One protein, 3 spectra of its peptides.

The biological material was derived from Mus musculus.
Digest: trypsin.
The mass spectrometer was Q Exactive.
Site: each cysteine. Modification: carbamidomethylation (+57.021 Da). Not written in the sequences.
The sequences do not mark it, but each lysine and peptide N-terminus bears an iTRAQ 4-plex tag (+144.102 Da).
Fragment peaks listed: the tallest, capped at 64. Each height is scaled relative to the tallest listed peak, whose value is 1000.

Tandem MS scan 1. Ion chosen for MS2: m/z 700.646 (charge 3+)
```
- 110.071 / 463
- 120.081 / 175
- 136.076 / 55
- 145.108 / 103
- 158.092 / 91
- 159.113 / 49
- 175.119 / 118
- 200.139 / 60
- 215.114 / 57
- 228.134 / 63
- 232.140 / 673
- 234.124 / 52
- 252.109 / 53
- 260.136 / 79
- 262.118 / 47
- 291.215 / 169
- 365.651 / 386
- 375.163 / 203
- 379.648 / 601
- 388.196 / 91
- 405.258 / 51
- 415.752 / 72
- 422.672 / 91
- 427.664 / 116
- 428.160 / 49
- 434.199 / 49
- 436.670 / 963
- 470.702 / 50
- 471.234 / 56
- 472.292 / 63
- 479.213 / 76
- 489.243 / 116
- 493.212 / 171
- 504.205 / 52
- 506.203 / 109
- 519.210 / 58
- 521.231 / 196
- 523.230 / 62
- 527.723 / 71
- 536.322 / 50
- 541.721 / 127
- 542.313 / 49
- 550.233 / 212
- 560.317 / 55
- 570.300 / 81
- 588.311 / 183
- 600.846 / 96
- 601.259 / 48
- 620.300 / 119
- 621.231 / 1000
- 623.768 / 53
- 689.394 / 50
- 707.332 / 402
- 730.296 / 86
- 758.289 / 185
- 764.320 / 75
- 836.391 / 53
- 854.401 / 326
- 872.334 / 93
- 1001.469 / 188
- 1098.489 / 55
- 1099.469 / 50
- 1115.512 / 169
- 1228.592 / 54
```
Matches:
1. DDMDHNLNFFSVSSDGR (prob. 99%)
Fragment matches: 175.119 [y1+], 232.140 [y2+], 434.199 [y4+], 521.231 [y5+], 620.300 [y6+], 707.332 [y7+], 854.401 [y8+], 1001.469 [y9+], 1115.512 [y10+], 1228.592 [y11+], 260.136 [b1+], 375.163 [b2+], 506.203 [b3+], 621.231 [b4+], 758.289 [b5+], 379.648 [b5++], 872.334 [b6+], 436.670 [b6++], 493.212 [b7++], 1099.469 [b8+], 550.233 [b8++], 623.768 [b9++], 158.092 [y1-NH3+], 215.114 [y2-NH3+], 504.205 [y5-NH3+], 836.391 [y8-H2O+], 1098.489 [y10-NH3+], 427.664 [b6-H2O++], 428.160 [b6-NH3++], 541.721 [b8-NH3++], 730.296 [a5+], 200.139 [internal NL-CO], 228.134 [internal NL], 234.124 [internal NF-CO], 252.109 [internal HN], 262.118 [internal NF], 489.243 [internal NLNF], 110.071 [imm. H], 120.081 [imm. F], 145.108 [intact tag]

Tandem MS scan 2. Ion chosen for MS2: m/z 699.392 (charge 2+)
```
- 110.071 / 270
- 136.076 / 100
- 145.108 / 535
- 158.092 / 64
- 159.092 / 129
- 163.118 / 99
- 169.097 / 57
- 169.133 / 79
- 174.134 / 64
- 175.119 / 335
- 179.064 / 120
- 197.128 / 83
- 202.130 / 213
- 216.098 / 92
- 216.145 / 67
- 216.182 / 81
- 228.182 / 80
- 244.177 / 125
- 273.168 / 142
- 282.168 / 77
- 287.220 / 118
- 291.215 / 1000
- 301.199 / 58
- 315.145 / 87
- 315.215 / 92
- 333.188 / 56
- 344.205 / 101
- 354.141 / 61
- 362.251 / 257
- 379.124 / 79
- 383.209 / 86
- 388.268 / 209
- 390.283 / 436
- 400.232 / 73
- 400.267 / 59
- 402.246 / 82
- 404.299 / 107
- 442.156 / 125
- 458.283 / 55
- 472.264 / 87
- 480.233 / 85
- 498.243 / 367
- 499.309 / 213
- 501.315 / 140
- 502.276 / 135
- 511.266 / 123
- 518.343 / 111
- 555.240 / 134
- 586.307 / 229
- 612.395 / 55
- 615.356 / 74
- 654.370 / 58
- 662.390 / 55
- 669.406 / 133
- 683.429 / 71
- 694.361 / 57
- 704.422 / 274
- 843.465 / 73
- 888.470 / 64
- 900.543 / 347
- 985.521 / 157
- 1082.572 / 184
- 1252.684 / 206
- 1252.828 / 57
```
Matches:
1. HTDPVWQVK (prob. 99%)
Fragment matches: 291.215 [y1+], 390.283 [y2+], 518.343 [y3+], 704.422 [y4+], 402.246 [y5++], 900.543 [y6+], 282.168 [b1+], 498.243 [b3+], 694.361 [b5+], 501.315 [y3-NH3+], 344.205 [y4-NH3++], 480.233 [b3-H2O+], 383.209 [internal PVW], 511.266 [internal PVWQ], 110.071 [imm. H], 159.092 [imm. W], 145.108 [intact tag]

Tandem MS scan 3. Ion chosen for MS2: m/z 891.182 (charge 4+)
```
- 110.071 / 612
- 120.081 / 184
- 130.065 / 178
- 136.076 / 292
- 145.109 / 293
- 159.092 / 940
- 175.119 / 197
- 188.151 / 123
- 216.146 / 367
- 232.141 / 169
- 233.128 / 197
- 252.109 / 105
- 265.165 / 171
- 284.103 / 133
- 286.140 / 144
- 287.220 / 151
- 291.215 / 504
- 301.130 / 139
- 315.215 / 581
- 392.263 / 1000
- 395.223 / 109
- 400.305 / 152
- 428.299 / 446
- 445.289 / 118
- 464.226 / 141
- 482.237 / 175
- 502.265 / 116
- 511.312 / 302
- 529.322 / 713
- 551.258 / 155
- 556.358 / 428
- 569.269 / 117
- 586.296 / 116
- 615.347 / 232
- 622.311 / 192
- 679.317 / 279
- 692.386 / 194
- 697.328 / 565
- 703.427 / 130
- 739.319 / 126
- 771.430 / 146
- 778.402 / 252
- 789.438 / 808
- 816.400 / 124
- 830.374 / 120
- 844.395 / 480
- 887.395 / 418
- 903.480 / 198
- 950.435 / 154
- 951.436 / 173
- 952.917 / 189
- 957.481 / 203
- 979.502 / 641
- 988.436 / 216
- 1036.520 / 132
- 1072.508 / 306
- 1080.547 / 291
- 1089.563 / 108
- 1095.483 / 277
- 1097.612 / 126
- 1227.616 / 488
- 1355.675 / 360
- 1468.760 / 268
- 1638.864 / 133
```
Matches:
1. SYSSQFLDTYDAHNMAVDAVLWNPYHTK (prob. 99%)
Fragment matches: 291.215 [y1+], 392.263 [y2+], 529.322 [y3+], 265.165 [y3++], 692.386 [y4+], 789.438 [y5+], 395.223 [y5++], 903.480 [y6+], 1089.563 [y7+], 232.141 [b1+], 482.237 [b3+], 569.269 [b4+], 697.328 [b5+], 844.395 [b6+], 957.481 [b7+], 1072.508 [b8+], 830.374 [b13++], 887.395 [b14++], 952.917 [b15++], 988.436 [b16++], 1095.483 [b18++], 511.312 [y3-H2O+], 771.430 [y5-H2O+], 464.226 [b3-H2O+], 551.258 [b4-H2O+], 679.317 [b5-H2O+], 816.400 [a6+], 252.109 [internal HN], 286.140 [internal AVD], 301.130 [internal WN], 110.071 [imm. H], 120.081 [imm. F], 136.076 [imm. Y], 159.092 [imm. W], 145.109 [intact tag]

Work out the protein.
Dynein axonemal intermediate chain 1 (Dnai1, Q8C0M8).

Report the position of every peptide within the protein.
HTDPVWQVK (432-440), DDMDHNLNFFSVSSDGR (444-460), SYSSQFLDTYDAHNMAVDAVLWNPYHTK (528-555).

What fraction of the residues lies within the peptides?
A total of 54 of 701 residues (8%).